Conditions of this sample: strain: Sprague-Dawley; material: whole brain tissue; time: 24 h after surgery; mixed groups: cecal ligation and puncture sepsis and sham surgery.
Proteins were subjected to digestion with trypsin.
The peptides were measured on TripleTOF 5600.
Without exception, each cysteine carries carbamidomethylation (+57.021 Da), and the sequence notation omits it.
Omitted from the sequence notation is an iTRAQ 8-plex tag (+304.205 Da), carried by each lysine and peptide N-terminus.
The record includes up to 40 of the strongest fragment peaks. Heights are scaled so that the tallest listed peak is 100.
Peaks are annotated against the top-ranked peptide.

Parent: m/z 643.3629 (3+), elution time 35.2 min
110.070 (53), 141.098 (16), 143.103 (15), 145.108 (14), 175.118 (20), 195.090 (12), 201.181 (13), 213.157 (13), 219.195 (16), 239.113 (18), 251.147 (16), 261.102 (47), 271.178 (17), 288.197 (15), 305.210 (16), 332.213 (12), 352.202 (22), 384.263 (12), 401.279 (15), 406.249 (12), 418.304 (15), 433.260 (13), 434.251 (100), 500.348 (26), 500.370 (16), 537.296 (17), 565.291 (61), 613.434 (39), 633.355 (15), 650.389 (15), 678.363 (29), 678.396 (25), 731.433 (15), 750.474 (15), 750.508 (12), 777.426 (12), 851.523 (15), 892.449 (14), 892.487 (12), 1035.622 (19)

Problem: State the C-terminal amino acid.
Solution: Arginine [R].

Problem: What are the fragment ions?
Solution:
* 110.070 = Imm-H
* 175.118 = y1
* 213.157 = LV internal
* 239.113 = TH internal
* 251.147 = HL internal
* 271.178 = y2-17
* 288.197 = y2
* 305.210 = tag ion
* 384.263 = y3-17
* 401.279 = y3
* 406.249 = a1
* 434.251 = b1
* 500.348 = y4
* 537.296 = a2
* 565.291 = b2
* 613.434 = y5
* 650.389 = a3
* 678.363 = b3
* 750.508 = y6
* 851.523 = y7
* 892.487 = b5

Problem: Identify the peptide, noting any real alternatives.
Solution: EMLVDGQTHLVLIR
Match confidence: 0.99
Competing matches: none

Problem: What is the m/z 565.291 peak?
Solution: Peak m/z 565.291 -> b2: the first 2 residues (EM), charge 1+.

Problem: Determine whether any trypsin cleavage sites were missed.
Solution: None were missed.